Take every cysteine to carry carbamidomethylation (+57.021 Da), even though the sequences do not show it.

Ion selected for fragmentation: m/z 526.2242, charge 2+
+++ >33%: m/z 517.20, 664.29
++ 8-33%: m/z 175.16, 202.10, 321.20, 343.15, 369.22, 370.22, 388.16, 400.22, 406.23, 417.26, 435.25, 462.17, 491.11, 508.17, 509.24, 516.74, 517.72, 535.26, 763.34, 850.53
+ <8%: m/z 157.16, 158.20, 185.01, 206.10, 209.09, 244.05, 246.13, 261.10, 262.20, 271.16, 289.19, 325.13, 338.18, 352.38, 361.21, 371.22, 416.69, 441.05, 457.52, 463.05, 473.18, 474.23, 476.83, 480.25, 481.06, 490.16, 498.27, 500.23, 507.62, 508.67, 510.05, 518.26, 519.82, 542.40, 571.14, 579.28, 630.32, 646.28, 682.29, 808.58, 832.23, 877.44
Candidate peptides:
- SNSVEECAR, 0.99
Mods: only the fixed ones; Formula: C39H66N14O18S; Monoisotopic mass: 1050.4400 Da; Precursor mass error: -5.9 ppm; Intensity explained: 51%; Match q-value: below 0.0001; Protein: Apple domain-containing protein (AB1Y20_009732, A0AB34K2C5); Position in protein: 44-52; Protein's organism: Prymnesium parvum; Neutral mass: 1050.434 Da; Residues whose order the peaks leave open: S1-N2
Interpreted peaks:
- 157.16: y1-18
- 158.20: y1-17
- 175.16: y1
- 185.01: b2-17
- 202.10: b2
- 246.13: y2
- 261.10: a3
- 271.16: b3-18
- 289.19: b3
- 370.22: b4-18
- 388.16: b4 or y3-18
- 406.23: y3
- 500.23: b5-17
- 517.20: precursor-18(2+)
- 535.26: y4
- 664.29: y5
- 763.34: y6
- 850.53: y7
- 877.44: b8

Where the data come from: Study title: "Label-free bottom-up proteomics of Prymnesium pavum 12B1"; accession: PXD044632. Sampled organism(s): Prymnesium parvum. Recorded for this sample: strain: 12B1; material: lyophilized cell pellet; extract: tryptic peptides (urea/SDS lysate). The proteins underwent trypsin digestion. The fragmentation method was CID, and the measurements were made on Orbitrap Fusion. Fragments were measured at unit resolution, so match them within 0.5 m/z.